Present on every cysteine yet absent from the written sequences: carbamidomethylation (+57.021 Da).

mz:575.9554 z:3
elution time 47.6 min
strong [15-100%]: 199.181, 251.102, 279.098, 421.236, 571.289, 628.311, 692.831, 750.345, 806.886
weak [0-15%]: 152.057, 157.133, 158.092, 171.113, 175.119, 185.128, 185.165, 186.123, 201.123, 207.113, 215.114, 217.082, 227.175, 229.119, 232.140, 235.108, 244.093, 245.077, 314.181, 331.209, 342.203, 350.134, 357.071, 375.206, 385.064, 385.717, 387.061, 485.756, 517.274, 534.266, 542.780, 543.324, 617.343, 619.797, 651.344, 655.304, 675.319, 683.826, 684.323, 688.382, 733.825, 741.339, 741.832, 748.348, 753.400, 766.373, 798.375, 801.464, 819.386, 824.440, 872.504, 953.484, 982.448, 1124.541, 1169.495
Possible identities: {"ILDENGNEAPRGEVGR": "high, 99%"}
Modified residues: none; Chemical formula: C70H116N24O27; Error: +0.1 ppm; Matched intensity: 73%; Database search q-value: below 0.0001; Source protein: Benzoate-coenzyme A ligase (badA-2, Q5LKI0); Location: 375-390; Precursor neutral mass: 1724.844 Da; Order not fixed by the main ion series: P10-R11, G12-E13
Marked peaks:
158.092 y1-NH3
175.119 y1
199.181 a2
201.123 internal LD-CO
215.114 y2-NH3
217.082 internal DE-CO
227.175 b2
229.119 internal LD
232.140 y2
244.093 internal EN
245.077 internal DE
314.181 y3-NH3
331.209 y3
342.203 b3
385.717 y7^2+
421.236 y8^2+
485.756 y9^2+
517.274 y5
534.266 y10-NH3^2+
542.780 y10^2+
571.289 y11^2+
619.797 y12-NH3^2+
628.311 y12^2+
683.826 y13-H2O^2+
684.323 y13-NH3^2+
692.831 y13^2+
741.339 y14-H2O^2+
741.832 y14-NH3^2+
750.345 y14^2+
753.400 y7-NH3
798.375 y15-NH3^2+
806.886 y15^2+
824.440 y8-NH3
953.484 y9-NH3
1124.541 y11-NH3
Apparently also in the isolation window: DYALAGGKPMK, charge 2, m/z 575.80; its peaks: b2 279.098, b3 350.134, y3 375.206, y6 617.343, y7 688.382, y8 801.464, y9 872.504

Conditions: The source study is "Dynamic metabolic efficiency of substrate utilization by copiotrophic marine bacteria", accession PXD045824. The study's record names Alteromonas macleodii and Ruegeria pomeroyi DSS-3. Cleavage enzyme: trypsin. Acquisition was done on Orbitrap Fusion.